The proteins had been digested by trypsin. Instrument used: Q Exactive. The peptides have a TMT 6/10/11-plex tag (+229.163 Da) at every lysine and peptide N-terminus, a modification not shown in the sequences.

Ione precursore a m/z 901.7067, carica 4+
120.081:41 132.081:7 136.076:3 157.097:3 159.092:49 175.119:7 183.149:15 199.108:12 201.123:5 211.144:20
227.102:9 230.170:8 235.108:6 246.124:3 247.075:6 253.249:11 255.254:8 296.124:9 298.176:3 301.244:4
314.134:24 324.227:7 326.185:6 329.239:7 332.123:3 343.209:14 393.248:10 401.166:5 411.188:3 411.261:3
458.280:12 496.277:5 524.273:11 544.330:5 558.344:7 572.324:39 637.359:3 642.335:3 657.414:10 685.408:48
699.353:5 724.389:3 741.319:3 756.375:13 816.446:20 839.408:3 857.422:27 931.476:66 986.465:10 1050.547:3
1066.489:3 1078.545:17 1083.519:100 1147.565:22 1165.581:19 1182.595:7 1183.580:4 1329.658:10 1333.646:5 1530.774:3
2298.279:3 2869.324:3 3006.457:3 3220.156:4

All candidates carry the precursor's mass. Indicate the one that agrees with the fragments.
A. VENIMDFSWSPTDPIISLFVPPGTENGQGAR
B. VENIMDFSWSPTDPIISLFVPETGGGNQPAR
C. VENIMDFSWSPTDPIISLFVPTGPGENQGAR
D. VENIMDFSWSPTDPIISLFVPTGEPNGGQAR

Candidate B, VENIMDFSWSPTDPIISLFVPETGGGNQPAR.

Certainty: confident, 99%
Assignments:
mz,ion
175.119,y1
343.209,y3
642.335,y6
699.353,y7
756.375,y8
857.422,y9
986.465,y10
1083.519,y11
1182.595,y12
1329.658,y13
329.239,b1
458.280,b2
572.324,b3
685.408,b4
816.446,b5
931.476,b6
1078.545,b7
1165.581,b8
326.185,y3-NH3
839.408,y9-H2O
1066.489,y11-NH3
1147.565,b8-H2O
1333.646,b9-H2O
301.244,a1
544.330,a3
657.414,a4
1050.547,a7
183.149,int PI-CO
199.108,int PT
201.123,int IS
211.144,int PI
227.102,int PE
235.108,int FS
247.075,int MD
296.124,int PTD-H2O
314.134,int PTD
324.227,int PII
401.166,int SPTD
411.188,int PTDP
411.261,int PIIS
524.273,int PTDPI
637.359,int PTDPII
120.081,F immonium
159.092,W immonium
230.170,cleaved tag